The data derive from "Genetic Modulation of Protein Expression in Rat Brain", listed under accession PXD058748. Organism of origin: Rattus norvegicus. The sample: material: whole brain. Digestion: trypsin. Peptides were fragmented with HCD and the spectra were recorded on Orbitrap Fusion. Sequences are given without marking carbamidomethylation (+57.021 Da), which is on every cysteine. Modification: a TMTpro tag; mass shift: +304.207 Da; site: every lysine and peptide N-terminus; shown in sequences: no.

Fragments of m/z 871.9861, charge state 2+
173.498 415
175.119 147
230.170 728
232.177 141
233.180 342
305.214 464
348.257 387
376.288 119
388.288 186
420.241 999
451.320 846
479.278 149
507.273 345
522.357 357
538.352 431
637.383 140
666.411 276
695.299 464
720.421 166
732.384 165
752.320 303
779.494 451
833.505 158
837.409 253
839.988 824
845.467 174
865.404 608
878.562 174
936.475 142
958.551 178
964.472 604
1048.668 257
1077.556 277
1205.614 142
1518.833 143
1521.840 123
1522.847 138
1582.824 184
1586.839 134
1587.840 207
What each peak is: y1 451.320 | y2 538.352 | y3 666.411 | y4 779.494 | y5 878.562 | y7 1048.668 | b1 420.241 | b3 695.299 | b4 752.320 | b5 865.404 | b6 964.472 | b7 1077.556 | b8 1205.614 | a5 837.409 | a6 936.475 | intact tag 305.214
Rank 1: DCDGLVLQSK, 99%
Chemical formula: C62[13C]14H129N15[15N]4O24S
Calculated mass: 1741.9530 Da
Share of listed intensity explained: 53%
Backbone bonds with an ion: 8 of 9
Protein match: Netrin receptor UNC5C (Unc5c, Q761X5)
Position in protein: 351-360
Residues whose order the peaks leave open: C2-D3